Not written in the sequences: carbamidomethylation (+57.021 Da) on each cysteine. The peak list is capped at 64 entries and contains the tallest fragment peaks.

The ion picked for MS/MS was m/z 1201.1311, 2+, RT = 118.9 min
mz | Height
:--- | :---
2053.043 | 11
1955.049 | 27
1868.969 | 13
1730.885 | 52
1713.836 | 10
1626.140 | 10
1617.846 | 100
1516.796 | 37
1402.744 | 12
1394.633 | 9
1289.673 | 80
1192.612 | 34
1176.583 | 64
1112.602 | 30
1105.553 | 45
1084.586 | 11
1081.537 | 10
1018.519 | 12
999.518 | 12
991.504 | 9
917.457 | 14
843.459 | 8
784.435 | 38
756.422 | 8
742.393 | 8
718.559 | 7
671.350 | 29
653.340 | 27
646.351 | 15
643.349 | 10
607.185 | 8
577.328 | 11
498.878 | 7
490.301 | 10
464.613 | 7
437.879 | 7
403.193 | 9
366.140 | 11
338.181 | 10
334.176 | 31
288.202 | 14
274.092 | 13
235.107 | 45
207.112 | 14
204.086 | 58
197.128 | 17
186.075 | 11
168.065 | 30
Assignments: y2 +LR (288.202); y5 +TQE (646.351); y8 +AAE (917.457); y9 +T (1018.519); y10 +S (1105.553); y11 +A (1176.583); y12 +L (1289.673); y13 +I (1402.744); y14 +N (1516.796); y15 +T (1617.846); y18 +SHL (1955.049); b2 +SF (235.107); b3 +V (334.176); b6 +ISH (671.350); b7 +L (784.435); b9 +TN (999.518); b10 +I (1112.602); b6-H2O (653.340); a2 (207.112); precursor-NH3²⁺ (1192.612); internal ISH (338.181)
Matches: {"SFVISHLTNILASTAAETQELR": "90%"}
Molecular formula: C105H173N29O35 | Monoisotopic mass: 2400.2649 Da | Precursor error: -7.2 ppm | Cleavages seen: 14 of 21 | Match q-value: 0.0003 | Order not shown by the fragments: S1-F2, S5-H6, A15-E17, T18-E20, L21-R22

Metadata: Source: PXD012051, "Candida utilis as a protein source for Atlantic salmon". The sample was taken from Salmo salar. The sample: material: blood plasma. Enzyme: trypsin. Run on Q Exactive.